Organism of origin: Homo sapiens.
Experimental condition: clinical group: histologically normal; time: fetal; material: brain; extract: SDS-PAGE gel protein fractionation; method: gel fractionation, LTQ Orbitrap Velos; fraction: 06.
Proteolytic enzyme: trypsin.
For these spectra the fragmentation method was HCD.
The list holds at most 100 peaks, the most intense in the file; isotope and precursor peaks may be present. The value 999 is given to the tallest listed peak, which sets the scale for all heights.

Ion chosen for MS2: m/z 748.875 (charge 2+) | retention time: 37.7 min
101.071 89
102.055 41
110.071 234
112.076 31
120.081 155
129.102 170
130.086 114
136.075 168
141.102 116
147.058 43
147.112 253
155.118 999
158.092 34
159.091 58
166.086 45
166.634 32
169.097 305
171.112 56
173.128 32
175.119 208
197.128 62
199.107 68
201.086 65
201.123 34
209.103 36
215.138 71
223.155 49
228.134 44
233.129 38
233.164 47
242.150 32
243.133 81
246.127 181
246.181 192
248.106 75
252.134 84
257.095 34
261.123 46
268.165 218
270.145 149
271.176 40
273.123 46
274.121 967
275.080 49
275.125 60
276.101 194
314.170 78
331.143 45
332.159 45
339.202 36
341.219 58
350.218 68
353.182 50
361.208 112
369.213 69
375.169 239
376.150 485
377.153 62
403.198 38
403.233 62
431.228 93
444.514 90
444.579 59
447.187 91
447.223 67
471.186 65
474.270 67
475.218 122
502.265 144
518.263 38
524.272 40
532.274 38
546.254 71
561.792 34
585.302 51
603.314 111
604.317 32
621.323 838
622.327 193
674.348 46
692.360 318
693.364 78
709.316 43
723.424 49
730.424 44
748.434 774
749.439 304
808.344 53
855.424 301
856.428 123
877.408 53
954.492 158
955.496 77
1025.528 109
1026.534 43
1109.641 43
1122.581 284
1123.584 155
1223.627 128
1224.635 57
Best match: (+43.01)-VMTPAVYAPYDVK (prob. 0.99)
PTMs: carbamylation on the N-terminus
Formula: C69H105N15O20S
Bond coverage: 11 of 12
From protein: Neural cell adhesion molecule L1-like protein (CHL1, O00533)
Order not fixed by the main ion series: V1-M2
Fragment matches: b2 (274.121); y5 (621.323); int(PYD) (376.150); y6 (692.360); int(PA) (169.097); y7 (855.424); y10 (1122.581); y1 (147.112); b3 (375.169); int(PAV) (268.165); y5 13C (622.327); y2 (246.181); a2 (246.127); y1-H2O (129.102); Y immonium (136.075); y8 (954.492); y10 13C (1123.584); int(TPA) (270.145); int(PAVYA) (502.265); y11 (1223.627); y7 13C (856.428); int(PYDV) (475.218); int(PA-CO) (141.102); y1-NH3 (130.086); y3 (361.208); y5-H2O (603.314); y9 (1025.528); int(PAVY) (431.228); int(APYD) (447.187); int(TPA-H2O) (252.134); y6 13C (693.364); y8 13C (955.496); int(TPAV) (369.213); int(TP) (199.107); int(PYD) 13C (377.153); b2 13C (275.125); y11 13C (1224.635); int(AV) (171.112); int(PY) (261.123); y6-H2O (674.348); int(YAP) (332.159); y9 13C (1026.534); y4 (524.272); int(PY-CO) (233.129); y10++ (561.792); y5-H2O 13C (604.317)